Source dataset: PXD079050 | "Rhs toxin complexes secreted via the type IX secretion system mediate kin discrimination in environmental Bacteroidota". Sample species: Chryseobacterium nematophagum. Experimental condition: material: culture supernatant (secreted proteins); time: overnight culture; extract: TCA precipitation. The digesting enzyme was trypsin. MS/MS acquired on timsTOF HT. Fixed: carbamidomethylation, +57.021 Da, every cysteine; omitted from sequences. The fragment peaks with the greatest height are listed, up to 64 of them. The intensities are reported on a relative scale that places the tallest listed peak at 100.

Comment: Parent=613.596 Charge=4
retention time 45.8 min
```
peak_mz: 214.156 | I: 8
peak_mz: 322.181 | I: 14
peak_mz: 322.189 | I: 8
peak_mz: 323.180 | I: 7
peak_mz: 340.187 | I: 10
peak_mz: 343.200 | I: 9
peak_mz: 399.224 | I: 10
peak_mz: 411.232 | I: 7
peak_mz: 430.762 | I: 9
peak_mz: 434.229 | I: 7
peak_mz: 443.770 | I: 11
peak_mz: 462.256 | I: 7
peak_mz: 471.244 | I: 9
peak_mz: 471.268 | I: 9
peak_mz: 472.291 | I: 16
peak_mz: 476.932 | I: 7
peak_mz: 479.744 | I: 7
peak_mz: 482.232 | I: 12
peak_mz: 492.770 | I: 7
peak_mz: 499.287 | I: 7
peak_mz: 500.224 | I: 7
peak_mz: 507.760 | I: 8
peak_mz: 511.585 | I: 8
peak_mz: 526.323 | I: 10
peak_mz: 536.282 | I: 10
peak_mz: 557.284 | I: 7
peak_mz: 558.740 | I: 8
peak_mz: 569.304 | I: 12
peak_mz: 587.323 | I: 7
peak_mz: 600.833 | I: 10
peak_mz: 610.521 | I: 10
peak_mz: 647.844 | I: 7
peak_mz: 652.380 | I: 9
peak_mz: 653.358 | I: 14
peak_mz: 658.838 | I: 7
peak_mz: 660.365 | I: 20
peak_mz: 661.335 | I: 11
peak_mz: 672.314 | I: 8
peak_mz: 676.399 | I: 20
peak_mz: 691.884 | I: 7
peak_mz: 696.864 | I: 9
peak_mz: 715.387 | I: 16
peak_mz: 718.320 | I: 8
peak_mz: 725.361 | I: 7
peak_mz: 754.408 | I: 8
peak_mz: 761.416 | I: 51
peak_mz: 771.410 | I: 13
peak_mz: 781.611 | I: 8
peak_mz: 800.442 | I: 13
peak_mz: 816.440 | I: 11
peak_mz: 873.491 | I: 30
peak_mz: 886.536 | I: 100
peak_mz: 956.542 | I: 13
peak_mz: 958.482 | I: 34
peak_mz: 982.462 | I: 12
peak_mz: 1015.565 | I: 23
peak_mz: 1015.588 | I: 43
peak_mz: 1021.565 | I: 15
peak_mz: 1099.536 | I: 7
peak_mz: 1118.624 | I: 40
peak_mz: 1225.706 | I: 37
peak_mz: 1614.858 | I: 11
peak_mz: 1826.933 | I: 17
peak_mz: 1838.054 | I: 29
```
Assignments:
m/z 660.365: y5
m/z 761.416: y6
m/z 1021.565: y8
m/z 1118.624: y9
m/z 411.232: y10^3
m/z 1015.565: b10-NH3
Potential peptides:
* YTIIATGSKPSTLPFITLDKER, probability 0.60
* something else, probability 0.40
Neutral mass: 2450.355 Da